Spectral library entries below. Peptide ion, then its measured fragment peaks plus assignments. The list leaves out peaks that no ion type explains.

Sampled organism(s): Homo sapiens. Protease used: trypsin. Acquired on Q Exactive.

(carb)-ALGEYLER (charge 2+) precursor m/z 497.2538
86.097	999	Imm-L/I
102.055	38	Imm-E
115.050	259	b1
136.075	70	Imm-Y
175.119	164	y1
580.307	82	y4
766.370	126	y6
Reliability: 0.90

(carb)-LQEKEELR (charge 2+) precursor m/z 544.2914
86.097	999	Imm-L/I
129.102	853	a1
157.097	770	b1
175.119	201	y1
258.108	70	int. QE
271.176	34	y2-NH3
288.202	205	y2
414.198	82	b3
417.245	125	y3
528.277	45	y4-H2O
674.382	217	y5
931.478	72	y7
Reliability: 0.90

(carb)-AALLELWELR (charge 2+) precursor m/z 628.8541
86.097	714	Imm-L/I
87.056	33	a1
115.050	370	b1
158.092	63	a2
175.119	201	y1
185.129	48	int. AL
186.087	999	b2
243.135	52	int. LE
271.176	400	a3
288.202	197	y2
299.172	734	b3
412.255	251	b4
417.247	89	y3
603.331	375	y4
716.405	135	y5
845.445	144	y6
Reliability: 0.90

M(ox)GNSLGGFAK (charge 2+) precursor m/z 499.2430
84.081	301	Imm-K-NH3
86.097	999	Imm-L/I
120.081	278	Imm-F
129.102	525	y1-H2O
130.086	181	y1-NH3
141.066	79	b2-CH4SO
147.112	318	y1
177.069	88	a2
201.123	618	y2-NH3
205.064	189	b2
218.149	198	y2
479.260	385	y5
592.344	91	y6
679.377	128	y7
Reliability: 0.99